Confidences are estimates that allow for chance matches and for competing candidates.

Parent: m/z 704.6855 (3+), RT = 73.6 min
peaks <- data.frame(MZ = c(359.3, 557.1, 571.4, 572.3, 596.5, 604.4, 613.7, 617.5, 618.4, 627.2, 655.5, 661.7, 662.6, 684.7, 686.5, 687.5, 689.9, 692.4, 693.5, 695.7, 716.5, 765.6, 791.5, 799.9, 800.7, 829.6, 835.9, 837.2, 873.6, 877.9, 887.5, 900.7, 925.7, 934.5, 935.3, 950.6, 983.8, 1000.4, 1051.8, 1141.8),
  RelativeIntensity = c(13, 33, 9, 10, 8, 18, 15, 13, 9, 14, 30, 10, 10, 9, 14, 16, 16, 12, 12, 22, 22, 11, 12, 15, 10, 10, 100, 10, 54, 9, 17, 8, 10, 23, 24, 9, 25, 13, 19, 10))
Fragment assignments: [(557.1, "y11(2+)"), (613.7, "y12(2+) or b11(2+)"), (689.9, "b13-H2O(2+)"), (716.5, "y7"), (829.6, "y8"), (887.5, "b8"), (983.8, "b19(2+)"), (1000.4, "b9")]
First choice: SDFGMDAYLPEGLSNAIAIK (60%)

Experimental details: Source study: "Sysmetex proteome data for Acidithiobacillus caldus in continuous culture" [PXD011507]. Species: Acidithiobacillus caldus. The sample: strain: DSM 8584; genome: GCF_000175575.2; setting: axenic continuous culture, 38 °C; medium: Mackintosh basal salt medium with 5 mM potassium tetrathionate, pH 2.0. Proteolytic enzyme: trypsin. Instrument: LTQ Orbitrap Elite (fragmentation by CID). MS2 resolution: low (0.5 m/z tolerance).